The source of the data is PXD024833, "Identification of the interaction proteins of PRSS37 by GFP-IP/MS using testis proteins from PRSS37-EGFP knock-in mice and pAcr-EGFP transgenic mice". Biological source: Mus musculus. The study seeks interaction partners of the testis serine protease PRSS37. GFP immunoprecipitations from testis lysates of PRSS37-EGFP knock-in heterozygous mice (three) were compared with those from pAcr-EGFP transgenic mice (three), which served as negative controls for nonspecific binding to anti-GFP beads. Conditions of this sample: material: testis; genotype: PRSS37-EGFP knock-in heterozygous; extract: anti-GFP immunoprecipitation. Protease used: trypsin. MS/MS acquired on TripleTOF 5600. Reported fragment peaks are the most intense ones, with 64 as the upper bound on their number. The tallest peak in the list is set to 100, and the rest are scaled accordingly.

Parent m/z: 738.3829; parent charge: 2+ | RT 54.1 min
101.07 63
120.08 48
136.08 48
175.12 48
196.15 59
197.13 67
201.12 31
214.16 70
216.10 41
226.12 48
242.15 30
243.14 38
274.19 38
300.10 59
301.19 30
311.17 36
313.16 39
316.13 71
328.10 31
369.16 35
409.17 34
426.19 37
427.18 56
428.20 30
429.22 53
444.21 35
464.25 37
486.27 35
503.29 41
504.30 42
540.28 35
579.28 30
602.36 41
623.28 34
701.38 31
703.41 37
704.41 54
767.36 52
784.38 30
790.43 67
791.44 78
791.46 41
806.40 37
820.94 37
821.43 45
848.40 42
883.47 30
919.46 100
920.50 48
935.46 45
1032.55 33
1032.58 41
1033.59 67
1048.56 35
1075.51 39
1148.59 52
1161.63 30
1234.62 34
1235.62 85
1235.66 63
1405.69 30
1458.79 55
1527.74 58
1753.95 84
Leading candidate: QLSDLESTVSQLR (very high)
Modified residues: none
Chemical formula: C61H106N18O24
Theoretical neutral mass: 1474.7627 Da
Precursor mass error: -7.8 ppm
Explained intensity: 23%
Backbone bonds with an ion: 7 of 12
From protein: Coiled-coil domain-containing protein 158 (Ccdc158, Q8CDI6)
Protein's organism: Mus musculus
Precursor neutral mass: 1474.751 Da
Fragment assignments: 101.07: a1, 175.12: y1, 214.16: a2, 242.15: b2, 311.17: b3-H2O, 426.19: b4-H2O, 427.18: b4-NH3, 444.21: b4, 486.27: y4-NH3, 503.29: y4, 602.36: y5, 703.41: y6, 790.43: y7, 1032.58: y9, 1234.62: y11